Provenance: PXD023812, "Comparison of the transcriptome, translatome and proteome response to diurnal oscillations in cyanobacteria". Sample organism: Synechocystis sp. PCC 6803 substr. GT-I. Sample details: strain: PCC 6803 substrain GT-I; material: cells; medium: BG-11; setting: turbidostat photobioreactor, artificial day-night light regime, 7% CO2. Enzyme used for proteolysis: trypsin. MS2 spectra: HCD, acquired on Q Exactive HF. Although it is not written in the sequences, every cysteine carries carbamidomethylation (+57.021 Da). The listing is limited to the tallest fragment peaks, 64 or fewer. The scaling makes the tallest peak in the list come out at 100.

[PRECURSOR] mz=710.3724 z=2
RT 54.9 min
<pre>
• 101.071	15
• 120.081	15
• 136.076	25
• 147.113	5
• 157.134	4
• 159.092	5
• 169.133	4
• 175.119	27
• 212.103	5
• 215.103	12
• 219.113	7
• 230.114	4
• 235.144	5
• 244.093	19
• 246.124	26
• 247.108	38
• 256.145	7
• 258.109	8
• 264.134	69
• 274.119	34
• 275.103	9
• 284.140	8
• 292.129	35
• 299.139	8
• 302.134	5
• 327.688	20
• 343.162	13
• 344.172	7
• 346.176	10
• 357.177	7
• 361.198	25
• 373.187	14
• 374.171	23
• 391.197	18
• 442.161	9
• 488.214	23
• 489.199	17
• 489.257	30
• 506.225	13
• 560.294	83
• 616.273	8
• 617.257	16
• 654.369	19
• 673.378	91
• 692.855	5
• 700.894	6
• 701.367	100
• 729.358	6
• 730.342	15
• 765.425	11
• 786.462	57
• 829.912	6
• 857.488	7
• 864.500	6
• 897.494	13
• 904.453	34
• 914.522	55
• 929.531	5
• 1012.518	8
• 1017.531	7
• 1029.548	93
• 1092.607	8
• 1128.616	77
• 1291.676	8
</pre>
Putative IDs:
- QYVDQLLAQWR (very strong, 99%)
Mods: none | Formula: C65H98N18O18 | Theoretical neutral mass: 1418.7306 Da | Precursor error: -0.3 ppm | Share of listed intensity explained: 78% | Bond coverage: 10 of 10 | Taxon: Synechocystis sp. | Precursor neutral mass: 1418.730 Da
Fragment assignments: 101.071 = a1, 136.076 = Y immonium, 159.092 = W immonium, 175.119 = y1, 215.103 = int. VD, 244.093 = int. DQ, 264.134 = a2, 274.119 = b2-H2O, 275.103 = b2-NH3, 292.129 = b2, 343.162 = int. VDQ, 344.172 = y2-NH3, 357.177 = int. DQL, 361.198 = y2, 373.187 = b3-H2O, 374.171 = b3-NH3, 391.197 = b3, 488.214 = b4-H2O, 489.199 = b4-NH3, 489.257 = y3, 506.225 = b4, 560.294 = y4, 616.273 = b5-H2O, 617.257 = b5-NH3, 673.378 = y5, 701.367 = p-H2O^2, 729.358 = b6-H2O, 730.342 = b6-NH3, 786.462 = y6, 897.494 = y7-NH3, 914.522 = y7, 1012.518 = y8-NH3, 1029.548 = y8, 1128.616 = y9, 1291.676 = y10